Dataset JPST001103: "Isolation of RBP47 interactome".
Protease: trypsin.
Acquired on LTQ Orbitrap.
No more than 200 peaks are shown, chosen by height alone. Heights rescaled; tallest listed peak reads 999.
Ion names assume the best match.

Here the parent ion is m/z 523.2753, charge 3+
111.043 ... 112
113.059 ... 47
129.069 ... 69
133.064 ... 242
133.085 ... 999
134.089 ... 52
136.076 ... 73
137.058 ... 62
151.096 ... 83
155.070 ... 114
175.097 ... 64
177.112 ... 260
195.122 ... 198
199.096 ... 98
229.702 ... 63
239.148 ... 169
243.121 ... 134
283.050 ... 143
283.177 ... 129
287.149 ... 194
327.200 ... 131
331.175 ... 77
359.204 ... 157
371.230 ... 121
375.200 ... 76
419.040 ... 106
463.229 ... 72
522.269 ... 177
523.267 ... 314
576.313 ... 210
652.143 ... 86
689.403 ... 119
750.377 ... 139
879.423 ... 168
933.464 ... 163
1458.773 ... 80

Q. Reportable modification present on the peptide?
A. None to report.

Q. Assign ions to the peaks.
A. [(136.076, "Y immonium"), (175.097, "b3++"), (331.175, "b3-H2O"), (359.204, "y3"), (463.229, "b4"), (576.313, "b5"), (689.403, "b6"), (750.377, "y6"), (879.423, "y7"), (933.464, "b8")]

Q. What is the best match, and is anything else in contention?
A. KGYNIIEDLYSPR
Probability correct: 99%

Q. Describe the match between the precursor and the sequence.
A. m/z (calc) = 523.2753; error = -0.1 ppm.

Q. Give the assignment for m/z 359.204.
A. The ion y3 accounts for m/z 359.204: the last 3 residues (SPR), charge 1+.